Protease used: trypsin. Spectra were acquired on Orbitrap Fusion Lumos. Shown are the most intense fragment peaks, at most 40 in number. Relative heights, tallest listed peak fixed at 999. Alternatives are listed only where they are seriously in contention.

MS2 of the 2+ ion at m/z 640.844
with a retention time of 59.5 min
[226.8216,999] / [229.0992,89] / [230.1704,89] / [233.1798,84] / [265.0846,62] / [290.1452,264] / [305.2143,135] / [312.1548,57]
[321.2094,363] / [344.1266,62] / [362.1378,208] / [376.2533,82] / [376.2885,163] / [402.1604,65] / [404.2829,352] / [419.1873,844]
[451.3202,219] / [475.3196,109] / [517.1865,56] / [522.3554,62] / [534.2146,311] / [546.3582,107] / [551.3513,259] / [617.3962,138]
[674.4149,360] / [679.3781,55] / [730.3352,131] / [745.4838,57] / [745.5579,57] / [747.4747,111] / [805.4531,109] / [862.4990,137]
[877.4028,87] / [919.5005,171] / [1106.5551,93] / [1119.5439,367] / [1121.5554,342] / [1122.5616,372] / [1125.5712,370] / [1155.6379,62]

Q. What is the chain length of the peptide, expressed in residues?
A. 8 amino acid residues.

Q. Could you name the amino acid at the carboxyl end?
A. It is arginine (R).

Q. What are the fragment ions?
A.
y2	290.1452
tag ion	305.2143
int. PVN(deam)	312.1548
a1	376.2885
y3-17	402.1604
b1	404.2829
y3	419.1873
y4-17	517.1865
y4	534.2146
b2	551.3513
y6	730.3352
b4	747.4747
b5	862.4990
y7	877.4028

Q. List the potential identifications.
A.
* (tmtpro)-VFPVN(deam)EDR (prob. 0.99)

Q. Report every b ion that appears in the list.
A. b1, b2, b4 and b5.

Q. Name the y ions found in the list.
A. y2, y3, y4, y6 and y7.

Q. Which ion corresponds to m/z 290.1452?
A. The signal at m/z 290.1452 corresponds to y2, namely the last 2 residues (DR), charge 1+.

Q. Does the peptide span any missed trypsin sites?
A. Zero.